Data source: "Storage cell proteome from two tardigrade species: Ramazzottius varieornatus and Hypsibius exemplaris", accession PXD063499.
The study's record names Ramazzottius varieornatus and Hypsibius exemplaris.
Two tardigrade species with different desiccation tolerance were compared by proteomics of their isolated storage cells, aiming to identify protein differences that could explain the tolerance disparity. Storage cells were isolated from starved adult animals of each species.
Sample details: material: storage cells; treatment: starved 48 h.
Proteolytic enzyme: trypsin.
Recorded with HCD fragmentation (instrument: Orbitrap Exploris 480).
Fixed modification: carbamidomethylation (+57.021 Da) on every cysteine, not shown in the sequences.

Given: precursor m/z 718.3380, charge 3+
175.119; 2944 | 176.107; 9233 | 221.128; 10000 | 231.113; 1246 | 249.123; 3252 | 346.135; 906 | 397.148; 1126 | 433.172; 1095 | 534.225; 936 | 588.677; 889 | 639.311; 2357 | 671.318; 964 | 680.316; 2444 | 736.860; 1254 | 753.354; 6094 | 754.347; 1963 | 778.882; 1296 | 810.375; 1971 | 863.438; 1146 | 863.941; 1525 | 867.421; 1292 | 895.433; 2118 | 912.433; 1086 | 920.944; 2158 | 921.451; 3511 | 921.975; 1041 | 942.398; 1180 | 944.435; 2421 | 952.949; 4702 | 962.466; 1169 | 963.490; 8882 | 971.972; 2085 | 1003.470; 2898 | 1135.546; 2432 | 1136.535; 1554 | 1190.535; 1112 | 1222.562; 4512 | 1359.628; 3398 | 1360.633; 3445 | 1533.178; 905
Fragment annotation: 175.12 is y1 | 639.31 is y5 | 753.35 is y6 | 963.49 is y8 | 1135.55 is y10 | 1222.56 is y11 | 1359.63 is y12 | 680.32 is y12^2 | 736.86 is y13^2 | 810.38 is y14^2 | 895.43 is y16^2 | 952.95 is y17^2 | 1003.47 is y18^2 | 249.12 is b2 | 1190.54 is b11 | 671.32 is y12-H2O^2 | 863.44 is y16-CH4SO^2 | 920.94 is y17-CH4SO^2 | 944.44 is y17-NH3^2 | 231.11 is b2-H2O | 346.14 is b3-H2O | 221.13 is a2 | 397.15 is HSGD internal | 433.17 is DGIM[+15.9949] internal | 863.94 is y16-CH4SO^2 M+1 | 921.45 is y17-CH4SO^2 M+1 | 1360.63 is y12 M+1
Likeliest peptide: FTDGIM[+15.9949]IHSGDPINSYVDR
How sure: 0.99
Molecular formula: C93H141N25O32S; Monoisotopic mass: 2151.9895 Da; Precursor mass error: +1.2 ppm; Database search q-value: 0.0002; Neutral mass: 2151.992 Da